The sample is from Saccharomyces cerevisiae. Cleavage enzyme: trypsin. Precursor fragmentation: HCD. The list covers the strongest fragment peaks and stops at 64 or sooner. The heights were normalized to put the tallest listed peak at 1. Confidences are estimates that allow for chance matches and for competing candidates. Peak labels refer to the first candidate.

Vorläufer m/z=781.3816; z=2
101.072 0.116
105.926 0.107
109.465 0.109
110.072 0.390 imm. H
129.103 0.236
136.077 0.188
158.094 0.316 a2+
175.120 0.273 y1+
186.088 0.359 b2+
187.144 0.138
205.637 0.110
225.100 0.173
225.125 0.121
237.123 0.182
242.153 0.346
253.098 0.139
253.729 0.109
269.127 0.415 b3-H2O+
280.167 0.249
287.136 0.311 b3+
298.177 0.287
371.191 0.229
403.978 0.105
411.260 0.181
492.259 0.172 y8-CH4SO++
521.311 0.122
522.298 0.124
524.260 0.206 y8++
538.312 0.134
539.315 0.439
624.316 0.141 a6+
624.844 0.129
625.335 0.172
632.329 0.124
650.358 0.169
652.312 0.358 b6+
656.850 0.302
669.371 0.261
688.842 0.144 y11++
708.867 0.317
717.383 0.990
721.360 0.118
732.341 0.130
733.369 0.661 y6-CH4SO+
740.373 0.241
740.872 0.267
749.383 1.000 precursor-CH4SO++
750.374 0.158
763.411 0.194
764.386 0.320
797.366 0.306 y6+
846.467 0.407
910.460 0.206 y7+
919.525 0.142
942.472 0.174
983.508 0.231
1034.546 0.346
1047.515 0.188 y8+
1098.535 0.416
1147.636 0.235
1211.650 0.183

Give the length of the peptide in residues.
13 amino acid residues.

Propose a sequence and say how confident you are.
NATLDHITNM(ox)IM(ox)R
ID confidence: confident

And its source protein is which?
Small ribosomal subunit protein uS7m (RSM7, P47150), residues 111 to 123.